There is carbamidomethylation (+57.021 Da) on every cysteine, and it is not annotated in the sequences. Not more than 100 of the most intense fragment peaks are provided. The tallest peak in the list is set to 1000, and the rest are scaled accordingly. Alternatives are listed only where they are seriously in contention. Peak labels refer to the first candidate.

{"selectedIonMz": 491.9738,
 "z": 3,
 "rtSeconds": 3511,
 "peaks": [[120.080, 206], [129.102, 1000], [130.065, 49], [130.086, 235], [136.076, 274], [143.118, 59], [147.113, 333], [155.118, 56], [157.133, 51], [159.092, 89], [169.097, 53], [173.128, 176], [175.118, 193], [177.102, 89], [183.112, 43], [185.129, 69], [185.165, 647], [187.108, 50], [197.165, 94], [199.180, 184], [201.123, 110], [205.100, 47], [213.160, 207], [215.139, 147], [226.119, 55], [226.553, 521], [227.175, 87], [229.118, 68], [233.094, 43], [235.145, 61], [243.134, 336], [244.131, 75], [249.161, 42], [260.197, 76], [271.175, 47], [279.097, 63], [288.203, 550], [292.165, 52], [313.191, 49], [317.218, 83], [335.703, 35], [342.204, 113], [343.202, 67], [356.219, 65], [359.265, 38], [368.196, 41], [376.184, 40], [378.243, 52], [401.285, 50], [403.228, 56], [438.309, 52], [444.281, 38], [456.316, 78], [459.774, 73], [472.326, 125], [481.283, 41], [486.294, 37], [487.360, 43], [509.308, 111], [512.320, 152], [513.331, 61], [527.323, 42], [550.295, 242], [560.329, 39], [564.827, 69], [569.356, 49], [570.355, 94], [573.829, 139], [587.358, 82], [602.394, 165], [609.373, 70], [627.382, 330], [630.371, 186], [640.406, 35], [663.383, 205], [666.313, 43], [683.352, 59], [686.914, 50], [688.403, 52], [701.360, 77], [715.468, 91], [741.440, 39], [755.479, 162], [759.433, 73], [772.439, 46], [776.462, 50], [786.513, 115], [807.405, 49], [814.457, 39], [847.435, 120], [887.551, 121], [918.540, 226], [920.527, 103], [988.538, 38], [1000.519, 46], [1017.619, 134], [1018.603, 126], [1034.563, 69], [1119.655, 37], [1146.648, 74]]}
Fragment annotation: [(147.113, "y1 +K"), (260.197, "y2 +I"), (359.265, "y3 +V"), (487.360, "y4 +K"), (602.394, "y5 +D"), (715.468, "y6 +L"), (786.513, "y7 +A"), (887.551, "y8 +T"), (444.281, "y8^2+"), (1018.603, "y9 +M"), (1119.655, "y10 +T"), (560.329, "y10^2+"), (456.316, "b4"), (587.358, "b5 +M"), (688.403, "b6 +T"), (759.433, "b7 +A"), (129.102, "y1-18"), (130.086, "y1-17"), (438.309, "b4-18"), (569.356, "b5-18"), (335.703, "b6-18^2+"), (741.440, "b7-18"), (486.294, "precursor-17^3+")]
Peptide call: KLLTMTALDKVIK
Confidence in the match: near certain
Theoretical neutral mass: 1472.9000 Da
Error: -0.3 ppm
Explained intensity: 25%
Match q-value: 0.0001
Protein: Anti-sigma factor antagonist (Ferpe_0995, H9UC61)
Protein's organism: Fervidobacterium pennivorans
Measured neutral mass: 1472.900 Da
Stretches of unproven order: K1-L3
Probable second peptide in the scan: LSNKNGSIIFDLR [z=3] - y1 175.118, b2 201.123, y2 288.203, y3 403.228, y4 550.295, y5 663.383, b7 701.360, y6 776.462, y9 1034.563

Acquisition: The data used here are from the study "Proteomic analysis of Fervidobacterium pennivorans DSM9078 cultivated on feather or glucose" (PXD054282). Organism: Fervidobacterium pennivorans DSM 9078. Experimental condition: strain: DSM 9078; genome: CP003260. Proteolytic enzyme: trypsin. The peptides were measured on Orbitrap Exploris 480.